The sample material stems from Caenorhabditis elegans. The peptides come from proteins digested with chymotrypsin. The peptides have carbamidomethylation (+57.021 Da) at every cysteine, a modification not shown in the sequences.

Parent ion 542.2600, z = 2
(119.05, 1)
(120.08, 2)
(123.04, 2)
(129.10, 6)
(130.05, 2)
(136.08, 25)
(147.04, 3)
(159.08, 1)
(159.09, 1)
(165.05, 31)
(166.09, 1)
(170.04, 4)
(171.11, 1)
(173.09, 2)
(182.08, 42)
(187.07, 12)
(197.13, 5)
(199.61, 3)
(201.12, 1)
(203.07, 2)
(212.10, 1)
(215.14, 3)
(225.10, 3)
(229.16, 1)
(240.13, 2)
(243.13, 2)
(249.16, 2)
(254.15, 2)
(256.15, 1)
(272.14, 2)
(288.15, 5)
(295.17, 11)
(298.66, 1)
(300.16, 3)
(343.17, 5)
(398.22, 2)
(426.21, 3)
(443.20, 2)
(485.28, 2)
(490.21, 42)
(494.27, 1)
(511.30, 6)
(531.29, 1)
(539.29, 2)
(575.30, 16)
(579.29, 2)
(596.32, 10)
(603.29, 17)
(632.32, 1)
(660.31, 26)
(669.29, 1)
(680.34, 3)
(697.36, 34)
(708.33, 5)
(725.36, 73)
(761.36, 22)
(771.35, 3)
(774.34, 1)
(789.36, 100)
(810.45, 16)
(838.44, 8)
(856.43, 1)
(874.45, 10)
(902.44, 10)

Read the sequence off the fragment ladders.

Precursor m/z = 542.2600, charge = 2+, neutral mass = 1082.505 Da.

The b ladder begins at 1.007 (a proton) and is read from the N-terminus:
b2 272.14: +271.13 = a gap, perhaps D + R
b3 343.17: +71.03 = A
b4 490.21: +147.04 = M(+15.99)
b5 603.29: +113.08 = L/I
b6 660.31: +57.02 = G
b7 789.36: +129.05 = E
b8 902.44: +113.08 = L/I
MH+ less water exceeds the last b ion by 163.06, corresponding to Y

Putting the steps together: {271.13}AM(+15.99)LGELY. This is not a full sequence. L is written for L/I.

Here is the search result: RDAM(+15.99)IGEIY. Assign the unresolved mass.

- RD: calculated 271.128, observed 271.13
Whole peptide: calculated 1082.507 Da, measured 1082.505.

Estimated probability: 0.99
Annotated peaks: 182.08 y1 | 295.17 y2 | 272.14 b2 | 343.17 b3 | 490.21 b4 | 603.29 b5 | 660.31 b6 | 789.36 b7 | 902.44 b8 | 426.21 b4-CH4SO | 539.29 b5-CH4SO | 596.32 b6-CH4SO | 725.36 b7-CH4SO | 771.35 b7-H2O | 838.44 b8-CH4SO | 575.30 a5 | 632.32 a6 | 761.36 a7 | 874.45 a8 | 159.08 int(DA-CO) | 171.11 int(IG) | 187.07 int(DA) | 215.14 int(EI-CO) | 243.13 int(EI) | 300.16 int(IGE) | 136.08 immonium Y